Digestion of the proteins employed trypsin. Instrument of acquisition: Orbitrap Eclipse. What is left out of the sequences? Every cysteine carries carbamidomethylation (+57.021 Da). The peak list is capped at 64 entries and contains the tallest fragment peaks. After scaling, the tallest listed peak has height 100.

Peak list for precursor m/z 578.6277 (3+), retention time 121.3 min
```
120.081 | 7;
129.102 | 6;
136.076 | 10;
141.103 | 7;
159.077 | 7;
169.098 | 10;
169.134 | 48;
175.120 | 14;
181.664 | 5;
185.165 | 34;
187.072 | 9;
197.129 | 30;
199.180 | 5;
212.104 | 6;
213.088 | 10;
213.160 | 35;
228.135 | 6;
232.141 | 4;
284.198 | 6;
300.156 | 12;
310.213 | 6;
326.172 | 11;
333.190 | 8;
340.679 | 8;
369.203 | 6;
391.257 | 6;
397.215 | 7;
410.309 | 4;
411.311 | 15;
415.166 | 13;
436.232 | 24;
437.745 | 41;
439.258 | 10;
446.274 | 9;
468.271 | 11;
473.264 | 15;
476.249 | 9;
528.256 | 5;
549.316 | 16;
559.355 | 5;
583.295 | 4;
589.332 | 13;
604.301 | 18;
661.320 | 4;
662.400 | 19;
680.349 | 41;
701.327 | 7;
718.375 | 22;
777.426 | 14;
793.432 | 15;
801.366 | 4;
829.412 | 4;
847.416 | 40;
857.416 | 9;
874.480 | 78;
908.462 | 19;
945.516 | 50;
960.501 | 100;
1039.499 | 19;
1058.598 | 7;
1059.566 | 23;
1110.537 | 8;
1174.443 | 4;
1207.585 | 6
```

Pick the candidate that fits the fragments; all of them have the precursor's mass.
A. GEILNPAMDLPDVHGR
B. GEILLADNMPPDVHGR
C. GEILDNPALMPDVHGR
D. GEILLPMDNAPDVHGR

A (GEILNPAMDLPDVHGR).

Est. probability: 0.99
Matched peaks: 159.077 = a2; 175.120 = y1; 187.072 = b2; 232.141 = y2; 300.156 = b3; 326.172 = DLP internal; 340.679 = y6^2; 369.203 = y3; 397.215 = y7^2; 415.166 = PAMD internal; 468.271 = y4; 583.295 = y5; 604.301 = y11^2; 661.320 = y12^2; 680.349 = y6; 793.432 = y7; 908.462 = y8; 1039.499 = y9; 1110.537 = y10; 1207.585 = y11
Apparently also in the isolation window: VLAPDLIGFGR, 2+, precursor 579.34. Ions: 213.160 = b2; 284.198 = b3; 436.232 = y4; 549.316 = y5; 662.400 = y6; 777.426 = y7; 874.480 = y8; 945.516 = y9; 1058.598 = y10